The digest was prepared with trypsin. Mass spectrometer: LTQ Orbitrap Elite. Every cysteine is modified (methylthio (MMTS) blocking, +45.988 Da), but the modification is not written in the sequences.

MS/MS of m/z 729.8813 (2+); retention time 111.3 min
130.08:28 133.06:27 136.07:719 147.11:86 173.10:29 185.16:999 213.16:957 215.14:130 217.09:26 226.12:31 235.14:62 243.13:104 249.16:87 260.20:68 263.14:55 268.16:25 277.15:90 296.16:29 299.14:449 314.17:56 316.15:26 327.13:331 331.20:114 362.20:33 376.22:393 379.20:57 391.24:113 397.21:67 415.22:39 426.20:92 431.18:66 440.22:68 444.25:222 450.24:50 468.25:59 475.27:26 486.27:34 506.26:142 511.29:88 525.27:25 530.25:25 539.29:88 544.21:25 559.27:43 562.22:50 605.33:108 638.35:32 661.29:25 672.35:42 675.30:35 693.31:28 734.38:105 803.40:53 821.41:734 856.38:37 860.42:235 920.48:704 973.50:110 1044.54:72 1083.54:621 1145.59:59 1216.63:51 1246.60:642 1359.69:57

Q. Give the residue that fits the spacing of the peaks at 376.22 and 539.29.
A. The residue matching the gap of 163.07 is tyrosine (Y), residue mass 163.06.

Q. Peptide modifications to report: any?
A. No, none.

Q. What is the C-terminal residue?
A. Lysine (K).

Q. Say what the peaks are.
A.
| m/z | ion |
|---|---|
| 147.11 | y1 +K |
| 260.20 | y2 +L |
| 391.24 | y3 +M |
| 506.26 | y4 +D |
| 605.33 | y5 +V |
| 734.38 | y6 +E |
| 821.41 | y7 +S |
| 920.48 | y8 +V |
| 1083.54 | y9 +Y |
| 1246.60 | y10 +Y |
| 1359.69 | y11 +L |
| 213.16 | b2 +VL |
| 376.22 | b3 +Y |
| 539.29 | b4 +Y |
| 130.08 | y1-NH3 |
| 803.40 | y7-H2O |
| 185.16 | a2 |
| 511.29 | a4 |
| 249.16 | LY-CO internal |
| 263.14 | YV internal |
| 277.15 | LY internal |
| 299.14 | YY-CO internal |
| 316.15 | VSE internal |
| 327.13 | YY internal |
| 415.22 | VSEV internal |
| 426.20 | YYV internal |
| 440.22 | LYY internal |
| 136.07 | imm. Y |

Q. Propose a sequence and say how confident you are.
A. VLYYVSEVDMLK 99%

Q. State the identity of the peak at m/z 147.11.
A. The identity of the m/z 147.11 peak is y1: the last residue (K), charge 1+.

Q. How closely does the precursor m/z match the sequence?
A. Taking 729.8811 as the calculated m/z, the error equals +0.3 ppm.

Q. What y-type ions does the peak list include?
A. y1, y2, y3, y4, y5, y6, y7, y8, y9, y10 and y11.